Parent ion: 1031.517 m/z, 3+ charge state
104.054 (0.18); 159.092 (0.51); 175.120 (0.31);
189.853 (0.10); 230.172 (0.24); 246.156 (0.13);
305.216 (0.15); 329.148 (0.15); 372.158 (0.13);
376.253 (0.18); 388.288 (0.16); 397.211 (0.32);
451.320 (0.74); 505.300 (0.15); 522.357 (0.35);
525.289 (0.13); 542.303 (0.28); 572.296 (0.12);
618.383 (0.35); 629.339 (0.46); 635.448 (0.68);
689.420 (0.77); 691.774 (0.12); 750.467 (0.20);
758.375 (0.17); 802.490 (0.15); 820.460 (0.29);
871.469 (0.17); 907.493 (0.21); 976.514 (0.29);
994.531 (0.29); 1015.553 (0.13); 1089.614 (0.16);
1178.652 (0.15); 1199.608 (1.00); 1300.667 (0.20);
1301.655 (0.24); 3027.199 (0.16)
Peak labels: 175.12 is y1, 246.16 is y2, 542.30 is y5, 629.34 is y6, 758.38 is y7, 871.47 is y8, 1199.61 is y12, 1300.67 is y13, 376.25 is b1, 505.30 is b2, 618.38 is b3, 689.42 is b4, 820.46 is b5, 907.49 is b6, 994.53 is b7, 1178.65 is b9, 525.29 is y5-NH3, 976.51 is b7-H2O, 1089.61 is b8-H2O, 329.15 is int(PSGS), 104.05 is immonium M, 159.09 is immonium W, 305.22 is intact tag
Call: (+304.21)-AELAMSSLAGWQNETPSGSLESPAQAR
Posterior probability: 99%
Also possible: n/a
Matched intensity: 64%
Bonds covered: 16 of 26
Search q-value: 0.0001
Protein: Ankyrin-3 (Ank3, G5E8K5)
Species: Mus musculus
Observed mass: 3091.529 Da
Residues whose order the peaks leave open: L8-A9, G10-E14, P16-S19, P23-Q25

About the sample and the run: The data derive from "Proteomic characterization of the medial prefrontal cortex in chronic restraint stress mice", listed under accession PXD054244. organism=Mus musculus. Cleavage enzyme: trypsin. Measured on Orbitrap Fusion Lumos.